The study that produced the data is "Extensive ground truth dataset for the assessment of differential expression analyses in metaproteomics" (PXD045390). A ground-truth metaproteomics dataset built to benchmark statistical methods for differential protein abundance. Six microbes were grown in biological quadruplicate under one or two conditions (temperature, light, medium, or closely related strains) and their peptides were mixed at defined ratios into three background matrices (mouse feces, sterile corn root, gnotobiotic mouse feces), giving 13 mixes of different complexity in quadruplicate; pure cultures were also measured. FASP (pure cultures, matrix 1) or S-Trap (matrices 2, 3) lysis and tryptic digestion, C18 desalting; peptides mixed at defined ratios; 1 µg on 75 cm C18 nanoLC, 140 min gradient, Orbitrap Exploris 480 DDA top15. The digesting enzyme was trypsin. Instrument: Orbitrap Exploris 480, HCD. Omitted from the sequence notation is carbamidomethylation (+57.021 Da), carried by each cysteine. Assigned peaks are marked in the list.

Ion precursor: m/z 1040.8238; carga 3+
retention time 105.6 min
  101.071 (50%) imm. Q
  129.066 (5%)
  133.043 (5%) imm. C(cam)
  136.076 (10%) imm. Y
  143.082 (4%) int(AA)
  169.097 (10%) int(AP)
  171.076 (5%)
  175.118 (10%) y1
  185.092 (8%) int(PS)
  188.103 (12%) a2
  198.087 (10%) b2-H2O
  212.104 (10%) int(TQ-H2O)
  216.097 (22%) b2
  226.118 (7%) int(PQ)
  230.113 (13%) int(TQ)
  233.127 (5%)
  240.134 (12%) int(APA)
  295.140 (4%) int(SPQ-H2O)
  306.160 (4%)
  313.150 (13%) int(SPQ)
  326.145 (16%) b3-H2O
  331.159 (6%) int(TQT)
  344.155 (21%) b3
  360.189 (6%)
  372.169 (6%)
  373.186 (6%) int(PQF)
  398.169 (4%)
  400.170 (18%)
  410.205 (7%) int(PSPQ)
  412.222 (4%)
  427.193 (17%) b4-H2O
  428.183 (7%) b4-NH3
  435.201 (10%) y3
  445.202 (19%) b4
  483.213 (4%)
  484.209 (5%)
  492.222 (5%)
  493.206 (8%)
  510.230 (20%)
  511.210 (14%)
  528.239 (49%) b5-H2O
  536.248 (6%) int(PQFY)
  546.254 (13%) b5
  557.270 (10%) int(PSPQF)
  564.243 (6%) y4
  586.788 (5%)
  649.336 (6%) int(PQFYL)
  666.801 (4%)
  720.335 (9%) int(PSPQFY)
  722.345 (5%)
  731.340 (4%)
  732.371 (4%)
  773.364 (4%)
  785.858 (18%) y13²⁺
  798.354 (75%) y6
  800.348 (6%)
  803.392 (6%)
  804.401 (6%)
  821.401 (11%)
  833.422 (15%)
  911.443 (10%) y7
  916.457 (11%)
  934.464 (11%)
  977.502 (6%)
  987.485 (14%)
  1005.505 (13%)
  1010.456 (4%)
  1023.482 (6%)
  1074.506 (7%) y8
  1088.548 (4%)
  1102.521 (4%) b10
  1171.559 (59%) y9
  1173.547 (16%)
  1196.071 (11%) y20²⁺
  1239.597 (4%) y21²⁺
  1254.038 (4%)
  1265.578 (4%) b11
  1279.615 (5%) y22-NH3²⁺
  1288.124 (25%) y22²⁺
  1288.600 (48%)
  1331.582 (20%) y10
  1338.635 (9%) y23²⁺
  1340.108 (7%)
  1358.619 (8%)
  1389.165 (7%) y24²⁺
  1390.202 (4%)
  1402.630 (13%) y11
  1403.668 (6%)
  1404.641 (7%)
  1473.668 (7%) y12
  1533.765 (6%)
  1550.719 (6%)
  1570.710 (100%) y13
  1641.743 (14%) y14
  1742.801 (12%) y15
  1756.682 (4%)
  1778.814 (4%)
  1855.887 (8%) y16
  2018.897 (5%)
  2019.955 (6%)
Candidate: NTQTTPSPQFYLTAPAACPYLPHEMER, 99%
Formula: C138H206N36O43S2; Precursor error: +0.5 ppm; Intensity explained: 68%; Bond coverage: 21 of 26; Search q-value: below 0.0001